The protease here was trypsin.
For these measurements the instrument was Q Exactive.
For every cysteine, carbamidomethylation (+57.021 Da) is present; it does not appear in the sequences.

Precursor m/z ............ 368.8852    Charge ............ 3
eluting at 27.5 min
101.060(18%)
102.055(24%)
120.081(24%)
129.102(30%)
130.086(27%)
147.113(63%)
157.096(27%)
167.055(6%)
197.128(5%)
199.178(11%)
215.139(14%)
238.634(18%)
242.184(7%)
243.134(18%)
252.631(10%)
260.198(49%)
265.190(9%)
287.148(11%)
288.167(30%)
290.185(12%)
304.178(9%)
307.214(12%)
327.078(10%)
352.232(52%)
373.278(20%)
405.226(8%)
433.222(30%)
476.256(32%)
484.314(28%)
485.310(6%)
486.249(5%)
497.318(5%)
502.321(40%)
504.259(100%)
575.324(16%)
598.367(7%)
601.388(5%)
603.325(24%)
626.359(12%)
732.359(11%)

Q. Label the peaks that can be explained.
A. {"102.055": "imm(E)", "120.081": "imm(F)", "129.102": "y1-H2O+", "130.086": "y1-NH3+", "147.113": "y1+", "215.139": "internal-EI-CO", "243.134": "internal-EI", "252.631": "b4++", "260.198": "y2+", "287.148": "b2-NH3+", "304.178": "b2+", "373.278": "y3+", "405.226": "a3+", "433.222": "b3+", "484.314": "y4-H2O+", "486.249": "b4-H2O+", "502.321": "y4+", "504.259": "b4+", "601.388": "y5+", "603.325": "b5+", "732.359": "b6+"}

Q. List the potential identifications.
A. FREAVEILK
Probability correct: 99%
Could also be: none close

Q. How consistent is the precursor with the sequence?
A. m/z (calc) = 368.8852; error = -0.1 ppm.

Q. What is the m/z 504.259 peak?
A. Ion b4+ is the peak at m/z 504.259: the first 4 residues (FREA), charge 1+.